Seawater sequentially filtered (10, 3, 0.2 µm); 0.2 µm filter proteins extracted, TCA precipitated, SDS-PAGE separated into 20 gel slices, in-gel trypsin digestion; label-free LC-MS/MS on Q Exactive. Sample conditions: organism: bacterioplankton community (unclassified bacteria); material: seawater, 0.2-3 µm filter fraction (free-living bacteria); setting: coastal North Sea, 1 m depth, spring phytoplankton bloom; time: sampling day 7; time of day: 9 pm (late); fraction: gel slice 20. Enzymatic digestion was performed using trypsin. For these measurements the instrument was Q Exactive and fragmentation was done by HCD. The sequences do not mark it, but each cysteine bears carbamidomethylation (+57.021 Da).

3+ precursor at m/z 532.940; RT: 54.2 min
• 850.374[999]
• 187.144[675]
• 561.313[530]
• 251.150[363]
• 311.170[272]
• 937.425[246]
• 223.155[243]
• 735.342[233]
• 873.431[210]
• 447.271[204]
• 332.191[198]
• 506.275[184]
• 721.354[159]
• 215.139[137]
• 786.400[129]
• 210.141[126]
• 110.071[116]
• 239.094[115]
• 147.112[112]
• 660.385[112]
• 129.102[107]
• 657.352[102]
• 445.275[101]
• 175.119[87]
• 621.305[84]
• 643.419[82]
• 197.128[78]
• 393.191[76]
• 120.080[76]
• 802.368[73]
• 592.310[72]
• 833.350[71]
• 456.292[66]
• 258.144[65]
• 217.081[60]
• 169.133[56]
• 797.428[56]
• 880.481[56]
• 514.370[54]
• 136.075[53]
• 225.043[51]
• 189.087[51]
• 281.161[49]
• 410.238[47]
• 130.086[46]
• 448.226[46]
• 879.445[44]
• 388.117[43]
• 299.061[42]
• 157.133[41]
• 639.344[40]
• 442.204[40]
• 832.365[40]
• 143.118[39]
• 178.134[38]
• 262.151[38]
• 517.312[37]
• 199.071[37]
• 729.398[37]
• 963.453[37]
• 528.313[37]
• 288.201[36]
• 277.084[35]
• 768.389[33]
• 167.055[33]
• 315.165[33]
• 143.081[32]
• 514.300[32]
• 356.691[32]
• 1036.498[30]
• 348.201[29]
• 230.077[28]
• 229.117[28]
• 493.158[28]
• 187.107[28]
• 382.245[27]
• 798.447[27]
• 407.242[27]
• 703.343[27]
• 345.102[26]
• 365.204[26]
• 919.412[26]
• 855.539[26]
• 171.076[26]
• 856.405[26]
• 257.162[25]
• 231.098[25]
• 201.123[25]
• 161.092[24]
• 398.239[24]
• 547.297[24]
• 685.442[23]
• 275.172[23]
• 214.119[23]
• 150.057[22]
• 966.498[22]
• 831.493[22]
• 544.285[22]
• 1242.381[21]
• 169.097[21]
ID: HIPVNVTEDM(+15.99)IGQK
Probability: 80%
Alternatives: HIPVNVTDEM(+15.99)IGQK, probability 15%
Observed mass: 1595.798 Da
Peak assignments for the first candidate: 561.313 [b5], 251.150 [b2], 311.170 [int. PVN], 937.425 [y8], 223.155 [a2], 873.431 [y8-CH4SO], 447.271 [b4], 332.191 [y3], 110.071 [immonium H], 147.112 [y1], 660.385 [b6], 129.102 [y1-H2O], 445.275 [y4], 592.310 [y5], 258.144 [y2-NH3], 281.161 [b5 2+], 410.238 [int. PVNV], 130.086 [y1-NH3], 528.313 [y5-CH4SO], 315.165 [y3-NH3], 1036.498 [y9], 348.201 [b3], 493.158 [int. TEDM(+15.99)], 919.412 [y8-H2O], 257.162 [y2-H2O], 275.172 [y2], 544.285 [b5-NH3]